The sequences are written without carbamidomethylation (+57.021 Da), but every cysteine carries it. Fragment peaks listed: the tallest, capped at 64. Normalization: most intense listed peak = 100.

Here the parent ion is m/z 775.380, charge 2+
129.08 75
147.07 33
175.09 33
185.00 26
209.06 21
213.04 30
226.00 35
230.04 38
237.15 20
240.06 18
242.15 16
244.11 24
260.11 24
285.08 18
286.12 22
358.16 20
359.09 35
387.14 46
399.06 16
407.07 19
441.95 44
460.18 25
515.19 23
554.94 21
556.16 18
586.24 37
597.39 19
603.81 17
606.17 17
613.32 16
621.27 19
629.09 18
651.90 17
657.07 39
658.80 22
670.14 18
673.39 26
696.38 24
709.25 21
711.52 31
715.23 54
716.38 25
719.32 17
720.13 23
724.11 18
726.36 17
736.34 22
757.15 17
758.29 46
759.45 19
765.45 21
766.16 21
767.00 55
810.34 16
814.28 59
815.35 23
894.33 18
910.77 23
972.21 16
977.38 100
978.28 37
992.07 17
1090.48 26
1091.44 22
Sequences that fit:
1. NDETLYVEAKPDR: 0.99
Calculated monoisotopic mass: 1548.7420 Da; Intensity explained: 40%; Cleavages seen: 10 of 12; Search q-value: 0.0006; Protein: Actin-related protein 2/3 complex subunit 2 (Arpc2, Q9VIM5); Order taken from the database: N1-D2, P11-D12
Assignments:
y1	175.09
y3	387.14
y4	515.19
y5	586.24
y6	715.23
y6^2	358.16
y7	814.28
y8	977.38
y9	1090.48
b2	230.04
b3	359.09
b4	460.18
b6	736.34
b2-17	213.04
b6-17	719.32
p-18^2	766.16
y6 M+1	716.38
y7 M+1	815.35
y8 M+1	978.28
y9 M+1	1091.44

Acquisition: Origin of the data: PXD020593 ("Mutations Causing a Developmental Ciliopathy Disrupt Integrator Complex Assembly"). The study's record names Drosophila melanogaster and Homo sapiens. Sample details: strain: S2. Proteolysis: trypsin. Instrument: Orbitrap Fusion. Expect fragment mass errors of up to 0.5 m/z.